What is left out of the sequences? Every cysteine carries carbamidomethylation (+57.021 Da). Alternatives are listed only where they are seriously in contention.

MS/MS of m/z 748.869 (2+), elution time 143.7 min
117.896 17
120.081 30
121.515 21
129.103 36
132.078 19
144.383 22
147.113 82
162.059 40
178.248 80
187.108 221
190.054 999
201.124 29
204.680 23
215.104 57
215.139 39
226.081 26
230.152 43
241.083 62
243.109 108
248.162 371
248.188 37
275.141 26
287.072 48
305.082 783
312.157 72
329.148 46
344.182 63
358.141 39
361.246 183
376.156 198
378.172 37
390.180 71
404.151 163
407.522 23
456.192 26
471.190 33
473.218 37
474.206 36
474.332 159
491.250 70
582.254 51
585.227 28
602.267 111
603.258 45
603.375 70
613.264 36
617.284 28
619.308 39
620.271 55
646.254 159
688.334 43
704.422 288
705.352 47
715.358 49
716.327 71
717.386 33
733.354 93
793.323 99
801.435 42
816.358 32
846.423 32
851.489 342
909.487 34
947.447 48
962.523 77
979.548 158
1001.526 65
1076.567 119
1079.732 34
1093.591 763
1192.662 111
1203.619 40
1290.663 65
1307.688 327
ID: [+42.0106]-M[+15.9949]DVNQFTELITK
Chance of being right: 0.99
Mods: acetylation on the N-terminus and oxidation on M1 | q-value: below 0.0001
Fragment annotation: 147.11 = y(1), 248.16 = y(2), 361.25 = y(3), 474.33 = y(4), 603.38 = y(5), 704.42 = y(6), 851.49 = y(7), 979.55 = y(8), 1093.59 = y(9), 1192.66 = y(10), 1307.69 = y(11), 190.05 = b(1), 305.08 = b(2), 404.15 = b(3), 646.25 = b(5), 793.32 = b(6), 129.10 = y(1)-H2O, 230.15 = y(2)-H2O, 962.52 = y(8)-NH3, 1076.57 = y(9)-NH3, 1290.66 = y(11)-NH3, 241.08 = b(2)-CH4SO, 287.07 = b(2)-H2O, 582.25 = b(5)-CH4SO, 162.06 = a(1), 376.16 = a(3), 187.11 = int DV-CO, 215.10 = int DV, 215.14 = int IT, 243.11 = int NQ, 329.15 = int DVN, 344.18 = int TEL, 390.18 = int NQF, 491.25 = int FTEL, 120.08 = imm. F

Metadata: Source species: Caenorhabditis elegans. Sample details: material: whole body; genotype: wild type; treatment: Escherichia coli OP50 (control); time: 12 h post L4 (young adult); medium: peptone-free medium plates. Protein cleavage by trypsin. MS2 spectra: HCD, acquired on Orbitrap Fusion Lumos.